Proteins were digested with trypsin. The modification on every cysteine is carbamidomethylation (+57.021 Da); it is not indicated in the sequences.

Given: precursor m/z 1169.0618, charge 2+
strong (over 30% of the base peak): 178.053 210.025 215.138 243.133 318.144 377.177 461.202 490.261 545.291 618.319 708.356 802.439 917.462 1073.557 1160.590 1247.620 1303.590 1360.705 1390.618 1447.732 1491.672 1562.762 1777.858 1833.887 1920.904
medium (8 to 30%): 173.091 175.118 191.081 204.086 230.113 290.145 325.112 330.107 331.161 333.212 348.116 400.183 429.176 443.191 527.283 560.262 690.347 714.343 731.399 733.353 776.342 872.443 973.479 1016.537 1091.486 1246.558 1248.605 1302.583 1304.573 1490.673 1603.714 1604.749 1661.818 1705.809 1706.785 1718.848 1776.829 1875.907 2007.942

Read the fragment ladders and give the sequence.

The precursor ion (m/z 1169.0618, charge 2+) has a neutral mass of 2336.109 Da.

y-ion series, C-terminus onward, starting at 19.018 (water plus a proton):
y1 175.118: +156.100 = R
y2 290.145: +115.027 = D
y3 377.177: +87.032 = S
y4 490.261: +113.084 = L/I
y5 618.319: +128.058 = Q
y6 731.399: +113.080 = L/I
y7 802.439: +71.040 = A
y8 917.462: +115.023 = D
y9 1016.537: +99.075 = V
y10 1073.557: +57.020 = G
y11 1160.590: +87.033 = S
y12 1247.620: +87.030 = S
y13 1360.705: +113.085 = L/I
y14 1447.732: +87.027 = S
y15 1562.762: +115.030 = D
y16 1661.818: +99.056 = V
y17 1718.848: +57.030 = G
Interval from the last y ion to the full peptide (MH+): 618.27 = residues not identified by this step

b ions in order from the N-terminus, measured from a proton (1.007):
b 230.113: +229.106 = possibly Q + T (order not shown)
b 331.161: +101.048 = T

The complement of y 1718.848 lies 288.11 from b 331.161: possibly C(+57.02) + K (order not shown)

Result: <gap 229.106>T<gap 288.11>GVDSLSSGVDALQLSDR, incomplete where a mass is shown. I and L are not distinguished.

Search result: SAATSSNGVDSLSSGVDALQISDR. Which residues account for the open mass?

- SAA: calculated 229.106, observed 229.106
- SSN: calculated 288.107, observed 288.11
Peptide mass: 2336.109 Da (calculated).

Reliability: confident, 99%
Matched peaks: internal-AT (173.091); y1 (175.118); b3 (230.113); y2 (290.145); b4 (331.161); y3 (377.177); b5-H2O (400.183); y4 (490.261); y5 (618.319); y6 (731.399); y7 (802.439); y8 (917.462); y9 (1016.537); y10 (1073.557); y11 (1160.590); b14-H2O (1246.558); y12 (1247.620); y13 (1360.705); y14 (1447.732); y15 (1562.762); y16 (1661.818); y17 (1718.848)